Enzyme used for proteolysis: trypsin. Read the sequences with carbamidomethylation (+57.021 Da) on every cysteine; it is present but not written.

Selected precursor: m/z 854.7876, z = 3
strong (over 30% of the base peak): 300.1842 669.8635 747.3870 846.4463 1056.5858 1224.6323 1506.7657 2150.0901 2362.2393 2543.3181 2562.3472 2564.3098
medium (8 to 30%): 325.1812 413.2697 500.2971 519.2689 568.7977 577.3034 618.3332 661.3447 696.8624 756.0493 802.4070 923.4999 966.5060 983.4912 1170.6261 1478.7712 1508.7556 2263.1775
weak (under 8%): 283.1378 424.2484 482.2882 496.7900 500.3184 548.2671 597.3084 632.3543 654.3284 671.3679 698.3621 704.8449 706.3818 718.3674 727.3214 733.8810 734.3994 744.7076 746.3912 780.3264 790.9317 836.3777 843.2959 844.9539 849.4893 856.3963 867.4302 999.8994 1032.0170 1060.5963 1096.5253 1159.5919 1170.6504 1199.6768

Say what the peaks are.
mz,ion
519.2689,y5
618.3332,y6
747.3870,y7
1056.5858,y10
1170.6261,y11
669.8635,y13^2
733.8810,y15^2
966.5060,y19^2
1032.0170,y20^2
2150.0901,y21
2263.1775,y22
2362.2393,y23
300.1842,b3
413.2697,b4
500.2971,b5
718.3674,b7
846.4463,b8
983.4912,b9
577.3034,b11^2
1224.6323,b12
661.3447,b13^2
696.8624,b14^2
1506.7657,b15
802.4070,b16^2
482.2882,b5-18
568.7977,b11-17^2
1478.7712,a15
2562.3472,p
283.1378,internal-PAN

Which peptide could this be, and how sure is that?
TVVISMSQHLGAPANPIVEVGDTVK
Assignment confidence: 0.99